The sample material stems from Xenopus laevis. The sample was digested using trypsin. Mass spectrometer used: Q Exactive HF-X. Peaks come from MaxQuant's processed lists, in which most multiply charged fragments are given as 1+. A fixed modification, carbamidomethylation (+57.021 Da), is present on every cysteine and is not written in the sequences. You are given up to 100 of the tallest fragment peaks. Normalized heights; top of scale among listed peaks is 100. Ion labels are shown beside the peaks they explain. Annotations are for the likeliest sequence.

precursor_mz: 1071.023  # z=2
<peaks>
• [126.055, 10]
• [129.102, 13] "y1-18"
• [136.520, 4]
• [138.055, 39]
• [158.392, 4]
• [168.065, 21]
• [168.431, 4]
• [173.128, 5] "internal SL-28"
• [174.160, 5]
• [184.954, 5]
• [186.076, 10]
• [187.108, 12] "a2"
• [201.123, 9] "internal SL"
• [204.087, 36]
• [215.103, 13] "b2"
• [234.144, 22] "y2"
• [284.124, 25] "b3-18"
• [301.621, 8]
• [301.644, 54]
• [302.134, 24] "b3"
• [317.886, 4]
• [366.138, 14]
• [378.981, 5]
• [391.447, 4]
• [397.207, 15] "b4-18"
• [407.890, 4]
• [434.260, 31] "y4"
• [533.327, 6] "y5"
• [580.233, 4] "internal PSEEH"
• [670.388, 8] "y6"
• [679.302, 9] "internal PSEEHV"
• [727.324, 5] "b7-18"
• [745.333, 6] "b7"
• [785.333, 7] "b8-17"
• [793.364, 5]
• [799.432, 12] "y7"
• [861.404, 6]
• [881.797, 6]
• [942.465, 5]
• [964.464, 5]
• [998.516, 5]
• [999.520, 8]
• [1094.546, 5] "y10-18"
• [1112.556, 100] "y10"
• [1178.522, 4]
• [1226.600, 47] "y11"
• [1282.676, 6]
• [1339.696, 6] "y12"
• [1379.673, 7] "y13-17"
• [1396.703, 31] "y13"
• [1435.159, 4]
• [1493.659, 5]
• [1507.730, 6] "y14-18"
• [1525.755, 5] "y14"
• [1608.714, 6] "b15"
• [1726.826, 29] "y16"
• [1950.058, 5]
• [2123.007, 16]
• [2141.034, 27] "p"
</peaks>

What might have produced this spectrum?
DVSLSNEGLNPSEEHVSISK
How sure: high

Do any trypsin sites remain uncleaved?
Missed cleavages: none.